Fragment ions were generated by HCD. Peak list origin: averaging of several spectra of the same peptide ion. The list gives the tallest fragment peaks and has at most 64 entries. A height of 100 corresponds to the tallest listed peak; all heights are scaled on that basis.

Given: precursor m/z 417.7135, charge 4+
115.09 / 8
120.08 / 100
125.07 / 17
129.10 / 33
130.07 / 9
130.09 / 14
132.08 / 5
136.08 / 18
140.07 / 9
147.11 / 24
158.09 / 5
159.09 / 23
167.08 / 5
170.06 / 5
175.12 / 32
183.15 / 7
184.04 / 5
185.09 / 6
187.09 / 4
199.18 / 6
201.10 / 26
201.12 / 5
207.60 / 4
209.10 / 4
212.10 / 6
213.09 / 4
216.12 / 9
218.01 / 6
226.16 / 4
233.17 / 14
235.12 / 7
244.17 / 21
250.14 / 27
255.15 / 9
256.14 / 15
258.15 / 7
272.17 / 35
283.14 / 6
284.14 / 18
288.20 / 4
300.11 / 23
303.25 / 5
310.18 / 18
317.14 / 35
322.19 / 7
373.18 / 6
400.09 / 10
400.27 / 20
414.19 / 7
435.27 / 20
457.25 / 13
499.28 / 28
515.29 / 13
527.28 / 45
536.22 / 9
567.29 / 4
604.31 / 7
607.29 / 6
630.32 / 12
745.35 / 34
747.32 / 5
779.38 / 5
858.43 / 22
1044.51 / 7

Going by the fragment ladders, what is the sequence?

The precursor m/z of 417.7135 at charge 4+ translates to a neutral mass of 1666.825 Da.

y ladder, read from the C-terminal end, beginning with water plus a proton (19.018):
y1 175.12: +156.10 = R
y2 272.17: +97.05 = P
y3 400.27: +128.10 = K
y4 515.29: +115.02 = D
y5 630.32: +115.03 = D
y6 745.35: +115.03 = D
y7 858.43: +113.08 = L/I
y8 1044.51: +186.08 = W
Subtracting the last y ion from MH+: 623.32 = a gap (residues unknown)

b series read N-terminus first; origin at a proton (1.007):
b? 317.14: +316.13 = a gap (residues unknown)
b? 414.19: +97.05 = P
b? 527.28: +113.09 = L/I

Given the precursor mass, the b ion at 527.28 and the y ion at 1044.51 break bonds that are 97.05 apart: P

That gives [316.13 Da]PLPWLDDDKPR; these steps do not settle the rest. Read L as L or I.

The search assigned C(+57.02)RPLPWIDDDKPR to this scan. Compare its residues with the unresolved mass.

Gap 316.13 -> C(+57.02)R (316.132)
The whole peptide comes to 1666.825 Da, against 1666.825 measured.

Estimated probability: 99%
Peaks accounted for: 175.12 is y1 +R | 272.17 is y2 +P | 400.27 is y3 +K | 515.29 is y4 +D | 258.15 is y4(2+) | 630.32 is y5 +D | 745.35 is y6 +D | 373.18 is y6(2+) | 858.43 is y7 +I | 1044.51 is y8 +W | 317.14 is b2 +C(+57.02)R | 414.19 is b3 +P | 207.60 is b3(2+) | 527.28 is b4 +L | 158.09 is y1-NH3 | 255.15 is y2-NH3 | 300.11 is b2-NH3 | 499.28 is a4 | 159.09 is imm W